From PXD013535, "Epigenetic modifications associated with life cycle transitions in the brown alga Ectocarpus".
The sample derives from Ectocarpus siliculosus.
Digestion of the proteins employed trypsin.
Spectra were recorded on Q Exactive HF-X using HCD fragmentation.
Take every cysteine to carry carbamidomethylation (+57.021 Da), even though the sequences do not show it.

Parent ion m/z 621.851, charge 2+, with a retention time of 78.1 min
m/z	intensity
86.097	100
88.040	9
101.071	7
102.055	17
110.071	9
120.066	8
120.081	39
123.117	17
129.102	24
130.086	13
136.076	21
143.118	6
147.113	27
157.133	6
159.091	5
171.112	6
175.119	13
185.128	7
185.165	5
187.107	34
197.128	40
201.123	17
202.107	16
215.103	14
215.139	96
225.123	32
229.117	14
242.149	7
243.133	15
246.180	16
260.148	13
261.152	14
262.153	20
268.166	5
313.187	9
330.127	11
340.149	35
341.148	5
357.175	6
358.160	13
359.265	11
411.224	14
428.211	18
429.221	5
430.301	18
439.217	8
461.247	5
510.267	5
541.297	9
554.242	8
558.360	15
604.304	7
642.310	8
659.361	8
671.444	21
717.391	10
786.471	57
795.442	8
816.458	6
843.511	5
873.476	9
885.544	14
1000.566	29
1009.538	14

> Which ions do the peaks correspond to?
147.113  y1
246.180  y2
359.265  y3
430.301  y4
558.360  y5
671.444  y6
786.471  y7
885.544  y8
1000.566  y9
243.133  b2
358.160  b3
129.102  y1-H2O
130.086  y1-NH3
225.123  b2-H2O
340.149  b3-H2O
439.217  b4-H2O
554.242  b5-H2O
102.055  a1
215.139  a2
157.133  int AL-CO
185.128  int AL
187.107  int DV-CO
201.123  int LD-CO
215.103  int DV
229.117  int LD
242.149  int LQ
313.187  int LQA
330.127  int DVD
357.175  int DLQ
428.211  int DLQA
86.097  imm. L/I
88.040  imm. D
101.071  imm. Q

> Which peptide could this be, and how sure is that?
ELDVDLQALVK
Chance of being right: 0.99
Close rivals: nothing close